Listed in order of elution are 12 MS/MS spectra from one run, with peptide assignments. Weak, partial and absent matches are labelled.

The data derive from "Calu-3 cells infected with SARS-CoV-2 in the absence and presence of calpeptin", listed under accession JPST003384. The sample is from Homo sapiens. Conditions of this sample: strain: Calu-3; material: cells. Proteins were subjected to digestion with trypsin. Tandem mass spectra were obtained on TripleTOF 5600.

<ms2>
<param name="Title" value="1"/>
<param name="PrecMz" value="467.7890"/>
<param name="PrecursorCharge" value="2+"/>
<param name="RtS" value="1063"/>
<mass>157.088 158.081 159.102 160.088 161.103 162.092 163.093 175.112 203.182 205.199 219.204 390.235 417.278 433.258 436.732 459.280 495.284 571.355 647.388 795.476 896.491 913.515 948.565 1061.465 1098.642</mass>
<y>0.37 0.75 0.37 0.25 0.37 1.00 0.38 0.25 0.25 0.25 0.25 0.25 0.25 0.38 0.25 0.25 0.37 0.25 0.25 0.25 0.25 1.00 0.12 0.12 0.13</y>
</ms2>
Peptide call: no peptide assigned

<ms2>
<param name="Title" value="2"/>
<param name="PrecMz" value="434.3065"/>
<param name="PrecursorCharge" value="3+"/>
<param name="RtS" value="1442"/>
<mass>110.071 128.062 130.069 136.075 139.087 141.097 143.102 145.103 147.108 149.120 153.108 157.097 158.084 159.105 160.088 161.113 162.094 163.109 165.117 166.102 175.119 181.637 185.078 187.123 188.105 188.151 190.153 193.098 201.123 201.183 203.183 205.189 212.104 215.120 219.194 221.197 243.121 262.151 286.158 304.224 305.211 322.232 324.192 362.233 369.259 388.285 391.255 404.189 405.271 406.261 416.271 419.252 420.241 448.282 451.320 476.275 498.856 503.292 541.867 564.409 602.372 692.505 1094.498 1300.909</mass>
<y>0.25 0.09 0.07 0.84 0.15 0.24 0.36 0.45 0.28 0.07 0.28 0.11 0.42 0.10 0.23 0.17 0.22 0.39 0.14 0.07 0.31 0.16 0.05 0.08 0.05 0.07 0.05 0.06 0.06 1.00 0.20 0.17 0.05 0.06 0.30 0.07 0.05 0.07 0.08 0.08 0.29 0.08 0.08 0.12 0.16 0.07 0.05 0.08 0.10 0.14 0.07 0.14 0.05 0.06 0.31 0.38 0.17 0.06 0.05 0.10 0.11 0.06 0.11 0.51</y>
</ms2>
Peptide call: unidentified

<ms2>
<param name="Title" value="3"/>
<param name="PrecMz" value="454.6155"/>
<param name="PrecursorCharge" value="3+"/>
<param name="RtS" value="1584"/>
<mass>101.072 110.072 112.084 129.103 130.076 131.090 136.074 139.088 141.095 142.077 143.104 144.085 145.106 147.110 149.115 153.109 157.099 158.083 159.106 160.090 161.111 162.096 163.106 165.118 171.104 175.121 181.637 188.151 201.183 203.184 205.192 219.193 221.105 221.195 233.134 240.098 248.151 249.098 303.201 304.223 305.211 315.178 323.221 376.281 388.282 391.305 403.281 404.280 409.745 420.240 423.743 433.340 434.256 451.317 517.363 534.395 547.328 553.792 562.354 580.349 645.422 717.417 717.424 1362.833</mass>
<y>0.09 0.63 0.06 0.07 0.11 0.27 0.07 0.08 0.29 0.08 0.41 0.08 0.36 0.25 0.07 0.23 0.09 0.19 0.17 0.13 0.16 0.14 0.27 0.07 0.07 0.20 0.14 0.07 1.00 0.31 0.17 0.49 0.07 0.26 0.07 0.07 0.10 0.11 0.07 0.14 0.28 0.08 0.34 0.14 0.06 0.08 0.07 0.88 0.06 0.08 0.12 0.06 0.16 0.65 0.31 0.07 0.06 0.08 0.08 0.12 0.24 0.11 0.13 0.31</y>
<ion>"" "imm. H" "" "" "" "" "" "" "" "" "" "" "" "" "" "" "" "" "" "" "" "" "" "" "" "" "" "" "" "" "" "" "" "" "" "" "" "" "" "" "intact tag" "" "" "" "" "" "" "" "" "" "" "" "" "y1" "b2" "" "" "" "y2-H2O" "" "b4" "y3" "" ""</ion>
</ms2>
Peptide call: (+304.21)-LVAGHEK(+304.21) (55%) / (+304.21)-VLAGHEK(+304.21) (5%)

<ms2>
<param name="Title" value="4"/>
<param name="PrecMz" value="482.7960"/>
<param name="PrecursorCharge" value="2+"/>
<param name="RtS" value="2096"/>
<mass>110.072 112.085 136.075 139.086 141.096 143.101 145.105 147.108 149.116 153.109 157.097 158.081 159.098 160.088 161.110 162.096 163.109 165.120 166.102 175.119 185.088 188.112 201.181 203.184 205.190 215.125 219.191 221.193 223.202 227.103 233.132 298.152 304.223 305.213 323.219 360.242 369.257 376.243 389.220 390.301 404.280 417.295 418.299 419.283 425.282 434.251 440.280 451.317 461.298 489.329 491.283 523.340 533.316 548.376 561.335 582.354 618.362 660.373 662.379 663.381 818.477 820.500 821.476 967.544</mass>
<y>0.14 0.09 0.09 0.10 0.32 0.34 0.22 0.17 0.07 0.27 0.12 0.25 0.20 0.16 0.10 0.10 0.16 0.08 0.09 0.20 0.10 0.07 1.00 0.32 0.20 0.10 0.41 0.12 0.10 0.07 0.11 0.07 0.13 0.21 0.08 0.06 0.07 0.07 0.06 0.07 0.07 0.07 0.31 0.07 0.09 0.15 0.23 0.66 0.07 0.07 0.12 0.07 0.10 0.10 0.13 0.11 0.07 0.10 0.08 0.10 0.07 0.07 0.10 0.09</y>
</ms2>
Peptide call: unassigned

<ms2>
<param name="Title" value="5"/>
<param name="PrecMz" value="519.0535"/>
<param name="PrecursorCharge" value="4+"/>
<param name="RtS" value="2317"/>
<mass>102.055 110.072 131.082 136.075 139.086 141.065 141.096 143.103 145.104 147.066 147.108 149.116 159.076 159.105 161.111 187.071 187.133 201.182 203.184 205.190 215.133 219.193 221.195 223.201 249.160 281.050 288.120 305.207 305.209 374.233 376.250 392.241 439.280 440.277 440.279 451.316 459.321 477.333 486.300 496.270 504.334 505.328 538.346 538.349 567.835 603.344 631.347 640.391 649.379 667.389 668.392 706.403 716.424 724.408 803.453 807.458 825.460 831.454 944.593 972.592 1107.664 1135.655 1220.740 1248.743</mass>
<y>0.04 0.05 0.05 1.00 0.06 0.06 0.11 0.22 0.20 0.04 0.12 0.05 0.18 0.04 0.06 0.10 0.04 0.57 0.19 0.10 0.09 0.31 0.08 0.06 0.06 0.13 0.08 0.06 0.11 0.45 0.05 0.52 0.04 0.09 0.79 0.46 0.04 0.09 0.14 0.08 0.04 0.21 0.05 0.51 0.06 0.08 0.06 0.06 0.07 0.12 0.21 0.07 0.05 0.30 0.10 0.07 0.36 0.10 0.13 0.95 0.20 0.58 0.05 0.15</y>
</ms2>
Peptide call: unidentified

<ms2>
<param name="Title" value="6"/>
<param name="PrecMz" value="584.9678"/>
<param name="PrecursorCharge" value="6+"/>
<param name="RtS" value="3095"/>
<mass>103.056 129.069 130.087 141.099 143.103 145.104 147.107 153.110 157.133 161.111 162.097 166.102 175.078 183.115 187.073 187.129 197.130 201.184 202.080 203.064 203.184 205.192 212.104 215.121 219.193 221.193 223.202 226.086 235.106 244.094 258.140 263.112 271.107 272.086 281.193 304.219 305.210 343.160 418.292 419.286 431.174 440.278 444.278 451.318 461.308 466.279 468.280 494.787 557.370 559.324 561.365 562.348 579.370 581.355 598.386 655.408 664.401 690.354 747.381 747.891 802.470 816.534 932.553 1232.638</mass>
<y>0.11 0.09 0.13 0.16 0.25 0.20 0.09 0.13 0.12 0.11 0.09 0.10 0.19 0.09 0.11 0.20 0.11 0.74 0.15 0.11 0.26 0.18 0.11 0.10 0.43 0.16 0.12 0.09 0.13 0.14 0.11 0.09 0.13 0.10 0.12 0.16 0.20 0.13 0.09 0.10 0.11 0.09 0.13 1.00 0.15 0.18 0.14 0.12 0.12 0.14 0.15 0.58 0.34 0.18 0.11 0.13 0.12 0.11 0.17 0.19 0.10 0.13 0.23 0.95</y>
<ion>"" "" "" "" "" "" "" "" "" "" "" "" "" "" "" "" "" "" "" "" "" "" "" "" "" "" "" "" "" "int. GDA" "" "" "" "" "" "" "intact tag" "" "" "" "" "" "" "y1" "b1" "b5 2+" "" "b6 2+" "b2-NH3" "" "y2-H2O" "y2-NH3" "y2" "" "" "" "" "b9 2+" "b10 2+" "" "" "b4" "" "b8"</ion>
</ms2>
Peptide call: (+304.21)-RLLEDGEDFNLGDALDSSNSMQTIQK(+304.21) (90%)
Molecular formula: C134[13C]14H242N40[15N]2O53S; Theoretical neutral mass: 3503.7664 Da; Intensity explained: 36%; Backbone bonds with an ion: 9 of 25; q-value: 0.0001; Order not shown by the fragments: L2-E4, E7-D8, L11-I24

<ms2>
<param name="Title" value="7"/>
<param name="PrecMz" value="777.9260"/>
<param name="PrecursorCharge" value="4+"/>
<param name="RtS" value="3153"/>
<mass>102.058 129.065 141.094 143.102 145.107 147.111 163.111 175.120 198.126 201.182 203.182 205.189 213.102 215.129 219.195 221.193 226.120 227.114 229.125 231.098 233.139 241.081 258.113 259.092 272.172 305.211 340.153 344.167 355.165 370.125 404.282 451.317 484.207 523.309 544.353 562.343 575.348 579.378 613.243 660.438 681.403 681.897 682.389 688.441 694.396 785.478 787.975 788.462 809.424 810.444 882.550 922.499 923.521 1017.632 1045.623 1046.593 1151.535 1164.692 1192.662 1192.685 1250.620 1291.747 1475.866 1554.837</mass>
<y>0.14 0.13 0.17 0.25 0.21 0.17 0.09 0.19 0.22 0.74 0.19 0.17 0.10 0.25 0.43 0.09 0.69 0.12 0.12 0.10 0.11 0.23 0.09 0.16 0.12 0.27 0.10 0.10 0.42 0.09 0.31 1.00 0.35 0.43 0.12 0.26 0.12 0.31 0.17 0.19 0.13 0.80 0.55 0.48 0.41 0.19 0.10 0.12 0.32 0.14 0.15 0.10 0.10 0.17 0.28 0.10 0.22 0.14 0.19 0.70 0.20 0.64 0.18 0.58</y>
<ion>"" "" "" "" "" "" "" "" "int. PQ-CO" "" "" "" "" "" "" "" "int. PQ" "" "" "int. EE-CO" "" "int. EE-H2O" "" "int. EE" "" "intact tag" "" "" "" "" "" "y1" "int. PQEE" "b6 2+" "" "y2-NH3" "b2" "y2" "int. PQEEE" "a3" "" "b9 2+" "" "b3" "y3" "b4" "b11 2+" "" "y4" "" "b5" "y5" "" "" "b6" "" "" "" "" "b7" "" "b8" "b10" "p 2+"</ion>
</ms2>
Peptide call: (+304.21)-RNIPPYFVALVPQEEELDDQK(+304.21) (99%)
Molecular formula: C127[13C]14H222N34[15N]2O42; Theoretical neutral mass: 3107.6753 Da; Intensity explained: 57%; Backbone bonds with an ion: 15 of 20; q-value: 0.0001; Order not shown by the fragments: R1-N2, P12-E16

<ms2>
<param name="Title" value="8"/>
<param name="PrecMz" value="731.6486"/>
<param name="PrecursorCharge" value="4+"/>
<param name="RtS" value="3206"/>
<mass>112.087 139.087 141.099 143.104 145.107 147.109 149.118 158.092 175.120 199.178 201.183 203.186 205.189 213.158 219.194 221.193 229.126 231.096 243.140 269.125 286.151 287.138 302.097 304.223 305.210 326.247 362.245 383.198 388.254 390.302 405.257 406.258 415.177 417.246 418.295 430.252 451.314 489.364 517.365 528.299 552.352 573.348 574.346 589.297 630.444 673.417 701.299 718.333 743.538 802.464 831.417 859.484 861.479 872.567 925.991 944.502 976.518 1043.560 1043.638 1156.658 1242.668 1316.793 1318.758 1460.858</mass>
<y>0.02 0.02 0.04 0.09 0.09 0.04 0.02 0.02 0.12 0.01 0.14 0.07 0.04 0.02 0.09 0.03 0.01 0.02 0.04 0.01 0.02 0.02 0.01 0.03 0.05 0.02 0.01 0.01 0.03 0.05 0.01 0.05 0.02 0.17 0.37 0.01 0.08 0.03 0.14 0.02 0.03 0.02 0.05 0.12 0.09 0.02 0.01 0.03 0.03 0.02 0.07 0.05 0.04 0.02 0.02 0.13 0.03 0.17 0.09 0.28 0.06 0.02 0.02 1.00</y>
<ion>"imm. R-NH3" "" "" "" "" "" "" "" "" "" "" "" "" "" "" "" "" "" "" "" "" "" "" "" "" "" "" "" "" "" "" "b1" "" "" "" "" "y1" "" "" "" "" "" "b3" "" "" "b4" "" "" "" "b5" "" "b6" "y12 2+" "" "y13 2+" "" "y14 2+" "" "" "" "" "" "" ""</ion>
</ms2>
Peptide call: (+304.21)-TPAVEGLTEAEEEELRAELTK(+304.21) (90%)
Molecular formula: C112[13C]14H211N31[15N]2O45; Theoretical neutral mass: 2922.5647 Da; Intensity explained: 8%; Backbone bonds with an ion: 9 of 20; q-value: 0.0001; Order not shown by the fragments: P2-A3, A10-T20

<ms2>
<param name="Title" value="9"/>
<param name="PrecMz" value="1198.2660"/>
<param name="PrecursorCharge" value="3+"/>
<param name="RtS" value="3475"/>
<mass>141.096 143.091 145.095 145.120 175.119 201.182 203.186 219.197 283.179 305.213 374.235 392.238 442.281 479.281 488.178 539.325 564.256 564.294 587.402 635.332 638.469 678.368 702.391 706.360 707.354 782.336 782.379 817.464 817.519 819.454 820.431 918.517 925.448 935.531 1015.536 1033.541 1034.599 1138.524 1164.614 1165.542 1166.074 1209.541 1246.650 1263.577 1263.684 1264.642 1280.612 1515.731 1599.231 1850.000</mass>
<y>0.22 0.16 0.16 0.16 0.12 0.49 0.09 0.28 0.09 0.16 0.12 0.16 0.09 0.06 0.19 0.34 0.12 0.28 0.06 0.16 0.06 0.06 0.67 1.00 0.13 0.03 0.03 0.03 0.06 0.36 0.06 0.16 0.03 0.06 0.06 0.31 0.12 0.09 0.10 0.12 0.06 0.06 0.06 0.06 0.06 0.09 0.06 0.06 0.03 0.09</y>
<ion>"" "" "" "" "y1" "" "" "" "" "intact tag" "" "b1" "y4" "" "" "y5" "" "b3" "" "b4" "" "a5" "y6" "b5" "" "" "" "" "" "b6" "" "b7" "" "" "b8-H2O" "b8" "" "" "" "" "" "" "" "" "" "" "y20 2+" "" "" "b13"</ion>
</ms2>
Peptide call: (+304.21)-SGDAAIVDMVPGK(+304.21)PMC(+45.99)VESFSDYPPLGR (90%)
Molecular formula: C143[13C]14H250N38[15N]2O47S4; Theoretical neutral mass: 3591.7695 Da; Intensity explained: 53%; Backbone bonds with an ion: 12 of 27; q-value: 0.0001; Order not shown by the fragments: G2-D3, M9-K13, P14-D22, P25-G27

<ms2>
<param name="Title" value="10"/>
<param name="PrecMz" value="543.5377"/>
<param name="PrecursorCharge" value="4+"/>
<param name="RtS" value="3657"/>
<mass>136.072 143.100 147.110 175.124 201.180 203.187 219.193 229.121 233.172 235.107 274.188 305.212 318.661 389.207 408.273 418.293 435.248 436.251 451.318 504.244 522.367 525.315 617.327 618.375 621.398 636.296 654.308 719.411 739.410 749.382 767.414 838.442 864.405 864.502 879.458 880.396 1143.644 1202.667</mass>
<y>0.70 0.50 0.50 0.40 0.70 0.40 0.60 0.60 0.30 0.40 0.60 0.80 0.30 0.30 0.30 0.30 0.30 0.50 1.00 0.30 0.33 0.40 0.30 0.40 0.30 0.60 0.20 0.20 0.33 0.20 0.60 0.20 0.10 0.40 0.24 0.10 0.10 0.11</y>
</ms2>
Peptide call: not identified

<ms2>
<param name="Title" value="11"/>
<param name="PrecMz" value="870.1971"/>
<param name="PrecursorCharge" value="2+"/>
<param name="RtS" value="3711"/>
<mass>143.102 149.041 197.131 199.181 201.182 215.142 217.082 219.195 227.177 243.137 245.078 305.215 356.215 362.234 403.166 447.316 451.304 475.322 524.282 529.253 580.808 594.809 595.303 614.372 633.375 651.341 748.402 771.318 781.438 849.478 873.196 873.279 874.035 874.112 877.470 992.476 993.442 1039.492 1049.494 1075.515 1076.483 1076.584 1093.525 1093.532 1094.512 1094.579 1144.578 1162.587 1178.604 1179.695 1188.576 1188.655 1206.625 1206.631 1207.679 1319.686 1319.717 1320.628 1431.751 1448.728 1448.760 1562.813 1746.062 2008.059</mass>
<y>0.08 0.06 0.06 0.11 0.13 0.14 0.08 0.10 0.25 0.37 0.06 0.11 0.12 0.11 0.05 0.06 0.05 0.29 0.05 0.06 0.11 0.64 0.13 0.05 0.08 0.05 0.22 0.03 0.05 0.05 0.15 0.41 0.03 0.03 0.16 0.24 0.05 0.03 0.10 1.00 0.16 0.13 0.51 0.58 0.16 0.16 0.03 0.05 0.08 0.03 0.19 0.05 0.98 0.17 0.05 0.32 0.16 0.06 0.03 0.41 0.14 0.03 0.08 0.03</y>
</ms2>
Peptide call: no reliable match

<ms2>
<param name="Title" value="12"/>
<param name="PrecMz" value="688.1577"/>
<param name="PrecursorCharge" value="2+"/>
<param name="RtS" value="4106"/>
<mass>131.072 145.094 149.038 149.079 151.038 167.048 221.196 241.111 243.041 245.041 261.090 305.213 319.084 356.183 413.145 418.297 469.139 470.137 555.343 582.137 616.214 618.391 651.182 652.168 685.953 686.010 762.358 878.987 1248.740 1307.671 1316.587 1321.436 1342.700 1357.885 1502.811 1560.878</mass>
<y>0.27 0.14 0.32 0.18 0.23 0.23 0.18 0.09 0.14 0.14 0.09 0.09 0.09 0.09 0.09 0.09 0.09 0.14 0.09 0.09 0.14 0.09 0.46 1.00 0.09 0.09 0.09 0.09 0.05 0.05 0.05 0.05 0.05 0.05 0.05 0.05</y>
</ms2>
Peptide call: not identified